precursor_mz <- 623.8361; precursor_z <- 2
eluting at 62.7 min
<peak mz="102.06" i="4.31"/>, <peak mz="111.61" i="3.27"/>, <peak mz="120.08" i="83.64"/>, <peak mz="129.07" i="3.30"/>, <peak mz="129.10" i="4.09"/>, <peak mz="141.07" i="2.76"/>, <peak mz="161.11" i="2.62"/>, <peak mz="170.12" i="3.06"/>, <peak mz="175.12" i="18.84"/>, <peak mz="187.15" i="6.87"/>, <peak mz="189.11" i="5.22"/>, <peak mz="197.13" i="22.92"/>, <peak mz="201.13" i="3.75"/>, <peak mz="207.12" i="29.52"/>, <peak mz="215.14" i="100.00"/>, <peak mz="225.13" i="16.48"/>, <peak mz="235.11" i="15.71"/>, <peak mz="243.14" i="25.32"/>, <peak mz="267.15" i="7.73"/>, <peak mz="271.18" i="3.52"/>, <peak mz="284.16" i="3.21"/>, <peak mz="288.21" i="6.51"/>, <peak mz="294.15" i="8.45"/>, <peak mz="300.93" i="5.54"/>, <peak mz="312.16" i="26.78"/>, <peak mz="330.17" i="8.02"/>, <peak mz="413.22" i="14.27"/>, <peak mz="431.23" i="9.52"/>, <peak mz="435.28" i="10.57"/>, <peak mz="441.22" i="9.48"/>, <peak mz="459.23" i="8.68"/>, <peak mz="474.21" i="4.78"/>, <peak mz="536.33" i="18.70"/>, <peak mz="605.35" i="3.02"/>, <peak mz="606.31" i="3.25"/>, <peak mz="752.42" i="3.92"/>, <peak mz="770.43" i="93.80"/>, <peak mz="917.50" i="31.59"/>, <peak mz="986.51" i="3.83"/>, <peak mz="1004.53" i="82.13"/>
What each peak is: 102.06 a1, 120.08 F immonium, 175.12 y1, 201.13 int(LS), 207.12 int(SF-CO), 215.14 a2, 225.13 b2-H2O, 235.11 int(SF), 243.14 b2, 271.18 y2-NH3, 288.21 y2, 312.16 b3-H2O, 330.17 b3, 435.28 y3, 459.23 b4-H2O, 536.33 y4, 605.35 y5-H2O, 606.31 b5-H2O, 752.42 y6-H2O, 770.43 y6, 917.50 y7, 1004.53 y8
Sequence: ELSFFSTFIR - 99%
Elemental formula: C60H87N13O16
Calculated monoisotopic mass: 1245.6394 Da
Matched intensity: 83%
Bonds covered: 7 of 9
Source protein: Uncharacterized protein (CNY62_09890, A0A291KI06)
Residues: 242-251
Order not fixed by the main ion series: E1-L2, F5-S6

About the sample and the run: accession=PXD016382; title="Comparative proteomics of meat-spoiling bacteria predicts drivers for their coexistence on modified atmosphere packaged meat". Sample details: material: bacterial cells; medium: meat simulation medium; time: exponential growth phase. Protein digestion was performed with trypsin. Instrument: Q Exactive HF-X; fragmentation: HCD.